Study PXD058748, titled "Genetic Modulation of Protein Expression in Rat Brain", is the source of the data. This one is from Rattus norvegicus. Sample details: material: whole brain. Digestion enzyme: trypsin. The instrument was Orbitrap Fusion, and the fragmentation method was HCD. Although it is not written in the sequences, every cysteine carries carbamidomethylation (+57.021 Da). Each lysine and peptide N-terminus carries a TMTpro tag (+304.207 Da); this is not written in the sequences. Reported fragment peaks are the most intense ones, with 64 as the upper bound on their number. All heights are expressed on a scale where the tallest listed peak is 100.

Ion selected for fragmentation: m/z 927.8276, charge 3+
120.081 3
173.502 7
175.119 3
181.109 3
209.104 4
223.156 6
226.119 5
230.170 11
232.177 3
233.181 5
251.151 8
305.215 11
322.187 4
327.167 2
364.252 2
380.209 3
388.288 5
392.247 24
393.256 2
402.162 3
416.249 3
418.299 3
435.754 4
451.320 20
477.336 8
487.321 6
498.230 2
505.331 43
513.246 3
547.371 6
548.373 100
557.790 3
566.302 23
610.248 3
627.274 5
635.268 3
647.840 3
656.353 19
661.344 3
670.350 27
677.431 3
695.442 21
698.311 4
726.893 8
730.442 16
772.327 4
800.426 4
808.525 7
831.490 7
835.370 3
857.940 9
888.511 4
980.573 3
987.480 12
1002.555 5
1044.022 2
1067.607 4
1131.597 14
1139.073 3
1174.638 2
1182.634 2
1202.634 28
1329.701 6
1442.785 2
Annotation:
| m/z | ion |
|---|---|
| 451.320 | y1 |
| 548.373 | y2 |
| 695.442 | y3 |
| 808.525 | y4 |
| 980.573 | y6 |
| 1067.607 | y7 |
| 1182.634 | y8 |
| 1329.701 | y9 |
| 1442.785 | y10 |
| 1139.073 | y18++ |
| 392.247 | b1 |
| 505.331 | b2 |
| 730.442 | b4 |
| 831.490 | b5 |
| 888.511 | b6 |
| 1002.555 | b7 |
| 1131.597 | b8 |
| 1202.634 | b9 |
| 670.350 | b10++ |
| 726.893 | b11++ |
| 800.426 | b12++ |
| 857.940 | b13++ |
| 987.480 | b16++ |
| 1044.022 | b17++ |
| 677.431 | y3-H2O |
| 656.353 | y9-H2O++ |
| 487.321 | b2-H2O |
| 661.344 | b10-H2O++ |
| 364.252 | a1 |
| 477.336 | a2 |
| 1174.638 | a9 |
| 181.109 | int(AH-CO) |
| 209.104 | int(AH) |
| 223.156 | int(HL-CO) |
| 226.119 | int(PQ) |
| 251.151 | int(HL) |
| 322.187 | int(AHL) |
| 327.167 | int(PQT) |
| 402.162 | int(TGNE) |
| 498.230 | int(PQTGN) |
| 513.246 | int(HLFD) |
| 627.274 | int(PQTGNE) |
| 120.081 | immonium F |
| 305.215 | whole tag |
Shortlist:
* SLPQTGNEAHLFDSGDIFPK (0.99)
PTMs: only the fixed ones
Precursor error: -0.7 ppm
Cleavages seen: 17 of 19
Precursor neutral mass: 2780.461 Da
Residues whose order the peaks leave open: P3-Q4, G15-D16